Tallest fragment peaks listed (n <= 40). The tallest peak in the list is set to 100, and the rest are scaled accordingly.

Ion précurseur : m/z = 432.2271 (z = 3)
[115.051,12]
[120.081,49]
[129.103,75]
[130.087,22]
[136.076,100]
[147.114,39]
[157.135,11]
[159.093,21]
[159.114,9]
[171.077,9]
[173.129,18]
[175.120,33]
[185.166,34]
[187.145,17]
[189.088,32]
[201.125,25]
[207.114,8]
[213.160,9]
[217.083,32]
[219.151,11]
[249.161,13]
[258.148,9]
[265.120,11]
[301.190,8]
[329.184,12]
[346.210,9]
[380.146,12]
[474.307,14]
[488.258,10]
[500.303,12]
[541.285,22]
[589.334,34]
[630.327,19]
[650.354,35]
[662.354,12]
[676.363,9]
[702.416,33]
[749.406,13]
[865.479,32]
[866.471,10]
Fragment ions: 147.114: y1, 346.210: y3, 474.307: y4, 589.334: y5, 702.416: y6, 865.479: y7, 541.285: y9^2, 115.051: b2, 129.103: y1-H2O, 130.087: y1-NH3, 201.125: y2-NH3, 329.184: y3-NH3, 380.146: int(SEY), 136.076: imm. Y
Best candidate: GGVSEYLDKQAK (confidence 99%)
Mods: none; Monoisotopic mass: 1293.6565 Da; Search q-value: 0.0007; Neutral mass: 1293.659 Da

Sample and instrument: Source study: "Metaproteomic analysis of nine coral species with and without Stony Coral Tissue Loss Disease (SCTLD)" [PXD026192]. Recorded for this sample: organism: Pseudodiploria strigosa; material: coral nubbin (tissue with skeleton). Proteins were cut into peptides with trypsin. The spectra were recorded on Orbitrap Fusion Lumos.